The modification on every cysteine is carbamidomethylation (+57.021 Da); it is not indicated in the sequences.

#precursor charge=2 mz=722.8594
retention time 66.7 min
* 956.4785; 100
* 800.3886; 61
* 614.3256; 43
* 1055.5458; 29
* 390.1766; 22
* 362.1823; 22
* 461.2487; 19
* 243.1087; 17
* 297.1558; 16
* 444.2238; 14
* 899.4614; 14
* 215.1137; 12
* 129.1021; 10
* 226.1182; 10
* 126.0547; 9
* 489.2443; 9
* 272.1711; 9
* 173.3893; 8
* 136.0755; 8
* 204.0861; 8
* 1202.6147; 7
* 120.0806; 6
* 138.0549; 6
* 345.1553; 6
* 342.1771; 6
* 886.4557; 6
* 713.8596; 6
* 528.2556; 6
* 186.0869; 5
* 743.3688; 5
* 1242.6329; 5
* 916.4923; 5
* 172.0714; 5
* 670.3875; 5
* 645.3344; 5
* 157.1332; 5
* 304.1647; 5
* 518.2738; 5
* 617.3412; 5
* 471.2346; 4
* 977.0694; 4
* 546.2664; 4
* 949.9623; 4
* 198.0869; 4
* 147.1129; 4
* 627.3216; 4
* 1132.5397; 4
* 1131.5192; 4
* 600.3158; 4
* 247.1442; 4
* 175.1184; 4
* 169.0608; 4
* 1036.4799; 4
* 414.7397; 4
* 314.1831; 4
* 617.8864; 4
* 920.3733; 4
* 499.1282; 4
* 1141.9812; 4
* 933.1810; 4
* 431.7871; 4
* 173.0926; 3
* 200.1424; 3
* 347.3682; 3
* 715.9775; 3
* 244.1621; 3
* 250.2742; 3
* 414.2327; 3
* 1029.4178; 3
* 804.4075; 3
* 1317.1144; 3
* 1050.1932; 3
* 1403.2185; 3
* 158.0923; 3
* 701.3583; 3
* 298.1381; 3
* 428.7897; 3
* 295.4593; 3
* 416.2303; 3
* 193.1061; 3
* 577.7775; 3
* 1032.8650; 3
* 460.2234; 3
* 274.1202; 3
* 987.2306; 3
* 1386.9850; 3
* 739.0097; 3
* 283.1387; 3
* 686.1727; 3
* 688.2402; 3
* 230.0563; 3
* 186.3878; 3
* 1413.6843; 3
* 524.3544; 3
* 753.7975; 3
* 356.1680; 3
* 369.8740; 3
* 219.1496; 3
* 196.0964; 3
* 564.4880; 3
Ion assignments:
- imm F, 120.0806
- y1-NH3, 158.0923
- b3, 172.0714
- y1, 175.1184
- int GGA, 186.0869
- a4, 215.1137
- int FV-CO, 219.1496
- b4, 243.1087
- int FV, 247.1442
- y2, 272.1711
- int FVG, 304.1647
- a5, 362.1823
- b5, 390.1766
- a6, 461.2487
- b6-H2O, 471.2346
- b6, 489.2443
- a7, 518.2738
- b7-H2O, 528.2556
- b7, 546.2664
- y6, 614.3256
- a8, 617.3412
- b8-H2O, 627.3216
- b8, 645.3344
- precursor-H2O++, 713.8596
- y7, 743.3688
- y8, 800.3886
- y9, 899.4614
- y10, 956.4785
- y11, 1055.5458
- y12, 1202.6147
Possible sequences:
1. GGGAFVGVGEPSSAPR - confident, 99%
Chemical formula: C62H97N19O21 | Calculated mass: 1443.7106 Da | Precursor error: -4.4 ppm | Explained intensity: 59% | Backbone bonds with an ion: 10 of 15 | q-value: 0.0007 | Residues whose order the peaks leave open: P11-A14

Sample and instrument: Conditions of this sample: organism: human gut microbiota; material: fecal microbes (stool). Peptides were produced with trypsin as the protease. Mass spectrometer: Orbitrap Fusion. Fragmentation method: HCD.